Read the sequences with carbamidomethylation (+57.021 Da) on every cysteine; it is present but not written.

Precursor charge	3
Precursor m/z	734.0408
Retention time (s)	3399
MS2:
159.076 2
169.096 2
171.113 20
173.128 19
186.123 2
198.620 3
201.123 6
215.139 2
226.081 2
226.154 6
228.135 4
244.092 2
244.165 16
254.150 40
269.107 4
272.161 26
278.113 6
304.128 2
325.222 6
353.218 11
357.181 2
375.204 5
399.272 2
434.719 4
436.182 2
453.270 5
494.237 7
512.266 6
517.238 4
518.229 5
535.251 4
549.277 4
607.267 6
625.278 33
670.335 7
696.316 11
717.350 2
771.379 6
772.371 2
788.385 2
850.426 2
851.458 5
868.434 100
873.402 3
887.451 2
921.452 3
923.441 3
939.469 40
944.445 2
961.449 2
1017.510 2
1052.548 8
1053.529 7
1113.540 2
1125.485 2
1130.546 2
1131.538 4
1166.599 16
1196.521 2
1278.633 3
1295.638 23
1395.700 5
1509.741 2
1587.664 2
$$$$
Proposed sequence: GLTVGTYNVENLAPTSAHMPK
Probability correct: 99%
PTMs: none
Theoretical neutral mass: 2199.0994 Da
Precursor error: +0.5 ppm
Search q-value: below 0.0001
Source protein: Endonuclease/exonuclease/phosphatase domain-containing protein (SMACR_09308, A0A8S8ZQK6)
Residues: 297-317
Neutral mass: 2199.101 Da
Order not fixed by the main ion series: G1-L2, V4-V9, S16-A17, P20-K21
Annotated peaks: internal GT 159.076; internal AP 169.096; b2 171.113; internal TV-CO 173.128; internal TV 201.123; internal LT 215.139; internal EN-H2O 226.081; y2-H2O 226.154; internal NL 228.135; internal EN 244.092; y2 244.165; b3-H2O 254.150; internal HM 269.107; b3 272.161; internal YN 278.113; b4-H2O 353.218; y3 375.204; y8++ 434.719; internal GTYN 436.182; internal PTSAH 494.237; y4 512.266; internal PTSAHM 625.278; y6 670.335; y7 771.379; b8-H2O 788.385; y8-H2O 850.426; y8 868.434; b9-H2O 887.451; y9-H2O 921.452; y9 939.469; y10 1052.548; b11-H2O 1130.546; b11-NH3 1131.538; y11 1166.599; y12 1295.638

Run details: This one is from Sordaria macrospora. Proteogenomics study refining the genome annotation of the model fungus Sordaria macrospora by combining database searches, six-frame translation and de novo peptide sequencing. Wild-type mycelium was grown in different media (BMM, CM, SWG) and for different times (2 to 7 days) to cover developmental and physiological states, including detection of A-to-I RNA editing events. Proteins were proteolysed with trypsin.